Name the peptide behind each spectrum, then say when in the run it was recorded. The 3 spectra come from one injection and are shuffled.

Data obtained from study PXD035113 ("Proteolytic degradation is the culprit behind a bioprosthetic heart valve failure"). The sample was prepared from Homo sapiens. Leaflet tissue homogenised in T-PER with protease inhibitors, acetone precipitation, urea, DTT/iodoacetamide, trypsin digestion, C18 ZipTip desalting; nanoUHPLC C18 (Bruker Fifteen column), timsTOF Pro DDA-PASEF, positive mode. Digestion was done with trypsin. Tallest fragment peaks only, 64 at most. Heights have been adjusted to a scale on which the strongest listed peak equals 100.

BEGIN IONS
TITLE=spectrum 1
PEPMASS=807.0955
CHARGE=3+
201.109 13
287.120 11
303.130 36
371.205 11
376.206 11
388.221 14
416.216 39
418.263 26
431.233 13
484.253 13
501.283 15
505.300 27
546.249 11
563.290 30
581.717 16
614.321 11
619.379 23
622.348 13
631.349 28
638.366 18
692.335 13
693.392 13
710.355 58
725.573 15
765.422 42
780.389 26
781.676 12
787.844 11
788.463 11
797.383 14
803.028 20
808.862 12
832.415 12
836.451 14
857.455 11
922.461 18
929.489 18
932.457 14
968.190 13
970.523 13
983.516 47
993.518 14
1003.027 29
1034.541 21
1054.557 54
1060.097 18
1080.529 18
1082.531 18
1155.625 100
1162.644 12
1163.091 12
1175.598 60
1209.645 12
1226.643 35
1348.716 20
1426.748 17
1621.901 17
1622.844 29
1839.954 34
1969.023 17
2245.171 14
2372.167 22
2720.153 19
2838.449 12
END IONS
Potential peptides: {"STNIFFSPVSIATAFAM(ox)LSLGTK": "99%"}
Ions assigned:
y11 1155.625
b11-H2O 1175.598
b6 710.355
y10 1054.557
y9 983.516
y7 765.422
b4 416.216
b3 303.130
y12 1226.643
y18-NH3 1839.954
b5 563.290
y5 505.300
y4 418.263
b10 1080.529
y14 1426.748
b9 993.518
y8 836.451
b7 797.383
a4 388.221
b6-H2O 692.335
y12-CH4SO 1162.644
b5-NH3 546.249
Recorded at 47.5 min

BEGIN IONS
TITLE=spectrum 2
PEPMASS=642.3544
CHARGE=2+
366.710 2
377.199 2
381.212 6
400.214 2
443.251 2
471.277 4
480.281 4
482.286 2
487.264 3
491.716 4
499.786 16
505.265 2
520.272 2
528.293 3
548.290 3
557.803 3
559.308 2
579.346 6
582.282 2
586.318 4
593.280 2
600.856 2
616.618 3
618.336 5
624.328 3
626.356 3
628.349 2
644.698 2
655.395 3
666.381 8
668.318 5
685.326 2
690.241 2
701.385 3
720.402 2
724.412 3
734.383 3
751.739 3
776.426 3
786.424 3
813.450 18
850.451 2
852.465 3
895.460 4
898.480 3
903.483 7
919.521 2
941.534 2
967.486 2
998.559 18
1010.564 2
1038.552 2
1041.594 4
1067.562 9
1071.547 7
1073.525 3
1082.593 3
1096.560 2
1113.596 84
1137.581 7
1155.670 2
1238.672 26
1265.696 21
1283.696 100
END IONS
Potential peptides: {"(cam)-LDGKFSVVYAK": "85%"}
Ions assigned:
prec 1283.696
y10 1113.596
y7 813.450
y9 998.559
y9++ 499.786
y6 666.381
b8 903.483
b10 1137.581
y5 579.346
y3 381.212
b5 618.336
y4 480.281
y8++ 471.277
b7-H2O 786.424
y10-H2O++ 548.290
b8-H2O++ 443.251
y8 941.534
y10-NH3 1096.560
Recorded at 19.2 min

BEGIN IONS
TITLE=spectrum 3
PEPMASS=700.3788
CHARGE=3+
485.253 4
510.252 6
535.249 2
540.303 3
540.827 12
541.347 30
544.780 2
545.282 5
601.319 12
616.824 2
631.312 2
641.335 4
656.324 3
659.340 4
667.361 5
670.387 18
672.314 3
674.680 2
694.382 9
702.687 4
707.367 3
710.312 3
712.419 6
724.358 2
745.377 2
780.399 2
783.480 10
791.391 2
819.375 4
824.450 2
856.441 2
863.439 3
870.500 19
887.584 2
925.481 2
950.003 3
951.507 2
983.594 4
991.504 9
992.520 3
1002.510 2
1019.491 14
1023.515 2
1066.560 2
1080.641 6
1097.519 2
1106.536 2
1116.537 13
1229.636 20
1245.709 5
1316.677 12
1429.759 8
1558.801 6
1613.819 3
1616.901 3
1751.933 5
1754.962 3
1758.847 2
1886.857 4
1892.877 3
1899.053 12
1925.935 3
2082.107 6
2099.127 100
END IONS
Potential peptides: {"VTFHN(deam)KGAYPLSIEPIGVR": "90%"}
Ions assigned:
prec 2099.127
y5 541.347
b11 1229.636
y8 870.500
y6 670.387
b9 1019.491
b10 1116.537
y10++ 540.827
b12 1316.677
y7 783.480
prec-H2O+++ 694.382
a9 991.504
b13 1429.759
y10 1080.641
b14 1558.801
b9++ 510.252
y16 1751.933
y18+++ 667.361
b4 485.253
y9 983.594
int PLSIE 540.303
y17++ 950.003
b8 856.441
Recorded at 29.0 min